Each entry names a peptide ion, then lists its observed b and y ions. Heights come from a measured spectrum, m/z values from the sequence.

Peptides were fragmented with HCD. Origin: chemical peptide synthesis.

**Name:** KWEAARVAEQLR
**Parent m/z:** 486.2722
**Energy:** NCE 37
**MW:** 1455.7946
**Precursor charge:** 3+
m/e|Abundance|assignment
664.857|1000|y11^2
571.817|546|y10^2
507.296|230|y9^2
175.119|143|y1
616.341|102|y5
715.410|101|y6
416.262|67|y3
545.304|37|y4
158.094|33|b2^2
471.778|29|y8^2
288.203|15|y2
436.259|11|y7^2
521.277|10|b9^2
315.182|9|b2
585.307|7|b10^2
586.298|6|b5
444.224|5|b3
515.261|4|b4
371.703|4|b6^2
641.849|3|b11^2
456.756|2|b8^2
END

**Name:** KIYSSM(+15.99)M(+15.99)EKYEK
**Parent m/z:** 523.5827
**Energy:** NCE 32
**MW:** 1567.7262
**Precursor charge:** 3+
m/e|Abundance|assignment
664.281|1000|y10^2
582.749|392|y9^2
720.823|388|y11^2
147.113|342|y1
539.233|204|y8^2
439.219|202|y3
242.186|118|b2
567.314|117|y4
1164.491|109|y9
276.155|102|y2
696.356|97|y5
843.392|95|y6
711.818|91|b11^2
1077.459|68|y8
647.296|61|b10^2
495.717|58|y7^2
726.349|50|b6
405.250|48|b3
422.199|46|y6^2
579.314|45|b5
990.427|33|y7
284.160|23|y4^2
1002.427|20|b8
492.282|19|b4
565.765|10|b9^2
1327.554|10|y10
437.196|7|b7^2
END

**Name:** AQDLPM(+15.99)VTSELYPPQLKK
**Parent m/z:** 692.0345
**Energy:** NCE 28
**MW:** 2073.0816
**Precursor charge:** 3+
m/e|Abundance|assignment
823.945|1000|y14^2
710.456|562|y6
315.130|442|b3
938.000|426|y16^2
200.103|296|b2
880.487|154|y15^2
873.519|138|y7
355.732|117|y6^2
428.214|88|b4
613.403|63|y5
1202.678|61|y10
1303.726|59|y11
986.603|57|y8
1088.493|31|b10
652.366|29|y11^2
1201.577|29|b11
1402.794|29|y12
147.113|28|y1
775.418|25|y13^2
1115.646|24|y9
275.208|23|y2
437.263|21|y7^2
388.292|10|y3
1002.030|9|y17^2
701.901|9|y12^2
771.371|8|b7
672.302|8|b6
END

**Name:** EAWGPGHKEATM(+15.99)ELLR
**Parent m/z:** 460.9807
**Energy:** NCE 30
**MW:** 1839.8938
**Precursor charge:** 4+
m/e|Abundance|assignment
288.203|1000|y2
530.330|833|y4
485.586|823|y13^3
401.287|642|y3
175.119|463|y1
466.578|394|y12^3
677.365|244|y5
727.875|236|y13^2
650.838|215|y11^2
622.327|154|y10^2
699.364|135|y12^2
201.087|83|b2
553.797|81|y9^2
978.492|78|y8
547.612|47|y14^3
849.450|40|y7
339.186|34|y5^2
432.212|26|b8^2
415.220|25|y10^3
END

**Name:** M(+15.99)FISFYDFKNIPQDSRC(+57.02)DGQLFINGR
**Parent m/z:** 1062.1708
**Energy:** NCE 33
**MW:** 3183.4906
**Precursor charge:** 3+
m/e|Abundance|assignment
881.911|1000|b14^2
881.918|1000|y15^2
711.842|693|b11^2
711.849|693|y12^2
295.111|681|b2
408.195|659|b3
1133.063|623|y19^2
904.500|622|y8
1389.159|558|y23^2
1272.108|418|y21^2
995.482|417|y17^2
1190.577|338|y20^2
1059.529|235|y18^2
1345.643|207|y22^2
938.460|198|y16^2
1445.701|141|y24^2
1422.676|125|b11
1422.691|125|y12
175.119|92|y1
769.362|85|y13^2
495.227|73|b4
346.183|73|y3
1179.557|65|y10
606.336|62|y5
719.420|59|y6
833.392|51|y14^2
1019.527|48|y9
459.267|37|y4
END

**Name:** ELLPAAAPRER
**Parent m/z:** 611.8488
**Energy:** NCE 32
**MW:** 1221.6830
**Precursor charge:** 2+
m/e|Abundance|assignment
434.243|1000|y8^2
867.480|502|y8
243.134|435|b2
490.785|259|y9^2
175.119|120|y1
547.327|117|y10^2
557.315|66|y4
770.427|55|y7
1048.579|55|b10
699.390|52|y6
628.353|46|y5
356.218|29|b3
980.564|24|y9
350.198|16|y6^2
304.162|15|y2
919.536|11|b9
314.680|8|y5^2
595.345|8|b6
END

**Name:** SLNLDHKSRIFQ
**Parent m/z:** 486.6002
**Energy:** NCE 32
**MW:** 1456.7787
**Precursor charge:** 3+
m/e|Abundance|assignment
629.339|1000|y10^2
458.262|409|y7^2
650.362|239|y5
778.457|192|y6
572.317|146|y9^2
201.123|144|b2
147.076|137|y1
515.775|132|y8^2
685.881|112|y11^2
915.516|99|y7
1030.543|94|y8
563.330|66|y4
294.145|47|y2
315.166|28|b3
526.286|15|b9^2
389.732|13|y6^2
656.362|11|b11^2
582.828|7|b10^2
428.250|6|b4
END

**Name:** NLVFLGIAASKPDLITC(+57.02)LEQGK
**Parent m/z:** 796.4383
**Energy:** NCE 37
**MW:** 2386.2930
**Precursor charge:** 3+
m/e|Abundance|assignment
228.134|1000|b2
327.203|989|b3
1273.646|819|y11
835.398|450|y7
332.193|279|y3
734.350|205|y6
204.134|194|y2
461.235|174|y4
948.482|161|y8
574.320|145|y5
1061.566|138|y9
147.113|122|y1
1176.593|102|y10
1488.773|82|y13
815.927|70|y15^2
701.374|70|y12^2
474.271|64|b4
1401.741|64|y12
644.377|62|b6
587.355|60|b5
END

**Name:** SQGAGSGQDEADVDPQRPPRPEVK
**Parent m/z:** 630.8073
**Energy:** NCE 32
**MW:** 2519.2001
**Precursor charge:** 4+
m/e|Abundance|assignment
602.352|1000|y10^2
802.431|542|y14^2
924.466|434|y16^2
766.913|372|y13^2
216.098|330|b2
866.952|245|y15^2
709.399|234|y12^2
273.119|204|b3
1017.006|146|y18^2
659.865|129|y11^2
726.358|68|y20^3
769.044|65|y22^3
246.181|57|y2
822.483|53|y7
1089.033|51|y20^2
344.156|45|b4
988.495|45|y17^2
707.350|40|y19^3
401.903|37|y10^3
788.317|35|b9
678.340|34|y18^3
535.290|24|y14^3
750.037|23|y21^3
401.178|23|b5
147.113|22|y1
1060.522|21|y19^2
616.646|20|y16^3
473.269|20|y12^3
545.231|19|b7
1203.696|17|y10
488.210|17|b6
511.611|16|y13^3
1103.424|15|b12
659.333|14|y17^3
917.360|12|b10
472.277|10|y4
578.304|7|y15^3
411.745|7|y7^2
553.825|7|y9^2
489.796|7|y8^2
END

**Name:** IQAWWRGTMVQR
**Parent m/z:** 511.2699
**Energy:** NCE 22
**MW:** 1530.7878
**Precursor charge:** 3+
m/e|Abundance|assignment
645.830|1000|y10^2
709.859|251|y11^2
242.150|162|b2
610.311|130|y9^2
517.272|49|y8^2
313.187|31|b3
500.262|12|b8^2
424.232|12|y7^2
499.266|11|b4
421.227|10|b6^2
691.356|10|y6
533.286|9|y4
685.346|7|b5
175.119|5|y1
565.782|4|b9^2
402.246|4|y3
END

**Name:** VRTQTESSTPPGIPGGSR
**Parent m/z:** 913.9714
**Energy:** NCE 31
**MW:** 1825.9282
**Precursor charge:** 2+
m/e|Abundance|assignment
473.247|1000|y5
837.458|942|y9
1354.696|501|b13
1112.569|452|y12
990.485|432|b9
715.373|390|b6
175.119|319|y1
256.177|219|b2
1241.612|211|y13
740.405|101|y8
1342.660|93|y14
938.505|88|y10
1571.766|76|y16
END

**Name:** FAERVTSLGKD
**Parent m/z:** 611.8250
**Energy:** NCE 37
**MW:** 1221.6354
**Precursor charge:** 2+
m/e|Abundance|assignment
961.510|1000|b9
791.405|595|b7
904.489|561|b8
262.140|470|y2
319.161|359|y3
504.257|206|b4
603.325|142|b5
704.373|138|b6
219.113|103|b2
1075.574|78|y10
134.045|78|y1
1004.537|76|y9
432.245|54|y4
875.495|44|y8
519.277|40|y5
545.306|22|b10^2
END

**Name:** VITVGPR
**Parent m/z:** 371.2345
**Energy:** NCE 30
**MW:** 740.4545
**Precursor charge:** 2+
m/e|Abundance|assignment
529.309|1000|y5
428.262|140|y4
329.193|133|y3
642.393|119|y6
213.160|114|b2
175.119|96|y1
272.172|27|y2
END

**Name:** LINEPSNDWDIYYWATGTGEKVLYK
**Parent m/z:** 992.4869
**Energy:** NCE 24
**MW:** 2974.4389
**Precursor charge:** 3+
m/e|Abundance|assignment
1253.600|1000|y21^2
341.218|690|b3
470.261|625|b4
227.175|486|b2
1095.604|161|y10
1375.143|158|y23^2
1166.642|157|y11
994.557|139|y9
1047.023|119|y17^2
1352.721|119|y12
423.260|98|y3
676.864|87|y12^2
1205.073|82|y20^2
1318.121|81|y22^2
310.176|80|y2
953.983|69|y16^2
937.535|64|y8
1515.784|63|y13
1161.557|61|y19^2
758.396|58|y13^2
1104.536|56|y18^2
147.113|55|y1
1678.848|47|y14
548.306|46|y10^2
839.927|42|y14^2
522.329|39|y4
896.469|39|y15^2
583.824|34|y11^2
768.389|31|b7
END